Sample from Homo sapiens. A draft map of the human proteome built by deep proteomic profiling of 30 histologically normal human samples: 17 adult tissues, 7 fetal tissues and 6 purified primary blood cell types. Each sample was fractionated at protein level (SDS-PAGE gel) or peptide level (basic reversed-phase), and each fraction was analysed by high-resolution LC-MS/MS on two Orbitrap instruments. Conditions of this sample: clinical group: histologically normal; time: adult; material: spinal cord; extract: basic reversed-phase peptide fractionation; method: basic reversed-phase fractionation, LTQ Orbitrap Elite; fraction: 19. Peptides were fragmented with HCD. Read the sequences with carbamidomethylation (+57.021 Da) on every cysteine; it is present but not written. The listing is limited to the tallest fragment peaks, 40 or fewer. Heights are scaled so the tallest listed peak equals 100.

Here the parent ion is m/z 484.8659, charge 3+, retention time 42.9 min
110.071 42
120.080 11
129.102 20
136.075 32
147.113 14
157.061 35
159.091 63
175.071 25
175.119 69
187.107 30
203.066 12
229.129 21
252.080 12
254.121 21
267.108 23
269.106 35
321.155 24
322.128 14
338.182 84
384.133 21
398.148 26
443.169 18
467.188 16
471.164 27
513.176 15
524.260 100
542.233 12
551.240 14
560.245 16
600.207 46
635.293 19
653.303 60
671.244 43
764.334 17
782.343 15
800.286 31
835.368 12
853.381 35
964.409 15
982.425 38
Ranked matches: {"SN(deam)MHEAEEWYR": "99%"}
Formula: C62H85N17O22S
Calculated monoisotopic mass: 1451.5776 Da
Mass error: -1.2 ppm
Bond coverage: 9 of 10
Organism: Homo sapiens
Assignments: y(3) (524.260); y(2) (338.182); y(1) (175.119); immonium W (159.091); y(4) (653.303); b(5) (600.207); b(6) (671.244); immonium H (110.071); y(7) (982.425); y(6) (853.381); internal MH (269.106); immonium Y (136.075); b(7) (800.286); b(4) (471.164); internal MHE (398.148); a(2) (175.071); y(2)-17 (321.155); internal HE (267.108); internal N(deam)MH (384.133); y(3)-17^2 (254.121); y(4)-18 (635.293); a(4) (443.169); y(5)-18 (764.334); y(8)^2 (560.245); internal HEAE (467.188); internal N(deam)MHE (513.176); y(7)-18 (964.409); y(5) (782.343); y(8)-18^2 (551.240); y(6)-18 (835.368); b(2) (203.066)